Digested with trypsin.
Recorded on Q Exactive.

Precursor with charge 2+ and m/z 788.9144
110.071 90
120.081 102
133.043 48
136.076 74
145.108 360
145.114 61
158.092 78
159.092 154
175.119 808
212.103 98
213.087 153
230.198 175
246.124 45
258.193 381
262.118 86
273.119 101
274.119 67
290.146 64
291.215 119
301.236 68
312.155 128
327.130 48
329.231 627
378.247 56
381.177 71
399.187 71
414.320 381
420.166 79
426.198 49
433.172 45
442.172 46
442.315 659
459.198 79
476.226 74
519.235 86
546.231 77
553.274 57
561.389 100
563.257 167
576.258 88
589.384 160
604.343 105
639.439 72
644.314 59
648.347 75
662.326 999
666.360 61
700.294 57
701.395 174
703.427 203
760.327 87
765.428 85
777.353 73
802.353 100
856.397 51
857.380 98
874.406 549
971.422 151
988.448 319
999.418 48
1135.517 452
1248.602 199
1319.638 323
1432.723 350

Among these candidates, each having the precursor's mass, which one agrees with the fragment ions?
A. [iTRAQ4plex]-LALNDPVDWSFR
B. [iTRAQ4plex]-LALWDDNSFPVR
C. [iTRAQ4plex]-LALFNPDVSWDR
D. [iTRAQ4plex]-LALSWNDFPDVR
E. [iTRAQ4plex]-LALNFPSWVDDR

Answer C: [iTRAQ4plex]-LALFNPDVSWDR.

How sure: 99%
Assigned peaks:
120.08,imm. F
145.11,tag ion
158.09,y1-NH3
159.09,imm. W
175.12,y1
212.10,internal NP
213.09,internal PD
230.20,a1
246.12,internal SW-CO
258.19,b1
262.12,internal FN
273.12,y2-NH3
274.12,internal SW
290.15,y2
301.24,a2
312.16,internal PDV
327.13,internal NPD
329.23,b2
399.19,internal PDVS
414.32,a3
426.20,internal NPDV
442.32,b3
459.20,y3-NH3
476.23,y3
546.23,y4-NH3
561.39,a4
563.26,y4
589.38,b4
644.31,y5-H2O
662.33,y5
700.29,internal PDVSWD
703.43,b5
760.33,y6-NH3
777.35,y6
856.40,y7-H2O
857.38,y7-NH3
874.41,y7
971.42,y8-NH3
988.45,y8
1135.52,y9
1248.60,y10
1319.64,y11